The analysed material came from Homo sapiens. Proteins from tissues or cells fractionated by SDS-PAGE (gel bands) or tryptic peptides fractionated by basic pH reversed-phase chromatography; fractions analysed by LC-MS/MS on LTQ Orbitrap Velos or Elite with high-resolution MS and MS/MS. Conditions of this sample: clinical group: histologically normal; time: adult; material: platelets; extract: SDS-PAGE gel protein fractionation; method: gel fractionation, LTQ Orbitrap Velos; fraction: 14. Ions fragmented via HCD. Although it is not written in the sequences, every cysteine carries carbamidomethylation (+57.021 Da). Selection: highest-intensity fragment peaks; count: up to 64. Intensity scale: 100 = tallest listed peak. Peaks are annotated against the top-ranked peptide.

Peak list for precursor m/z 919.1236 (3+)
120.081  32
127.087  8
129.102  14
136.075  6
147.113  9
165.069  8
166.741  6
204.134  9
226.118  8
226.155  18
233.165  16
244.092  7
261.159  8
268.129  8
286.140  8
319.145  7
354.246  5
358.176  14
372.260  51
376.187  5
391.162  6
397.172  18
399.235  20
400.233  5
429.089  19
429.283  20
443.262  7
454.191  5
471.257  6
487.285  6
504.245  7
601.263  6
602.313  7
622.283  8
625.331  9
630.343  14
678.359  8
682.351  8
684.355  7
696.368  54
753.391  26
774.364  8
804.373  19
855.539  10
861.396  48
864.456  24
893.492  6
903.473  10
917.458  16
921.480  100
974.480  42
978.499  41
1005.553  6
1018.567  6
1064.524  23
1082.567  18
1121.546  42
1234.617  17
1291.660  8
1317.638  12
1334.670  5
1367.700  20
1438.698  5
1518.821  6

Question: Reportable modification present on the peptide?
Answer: No, none to report.

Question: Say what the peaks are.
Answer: imm. F (120.08) | y2 (204.13) | int. PAG (226.12) | int. PK (226.16) | int. LF-CO (233.17) | int. LF (261.16) | int. PPSD (397.17) | b3 (399.24) | y4 (429.28) | int. PPSDFG (601.26) | b5 (625.33) | b6-H2O (678.36) | b6 (696.37) | y7 (774.36) | y8 (861.40) | b8 (864.46) | b9-H2O (903.47) | b9 (921.48) | y9 (974.48) | y10 (1121.55) | y12 (1291.66) | b13 (1317.64)

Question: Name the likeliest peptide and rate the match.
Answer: ERIPEAPAGPPSDFGLFLSDDDPKKG (0.99)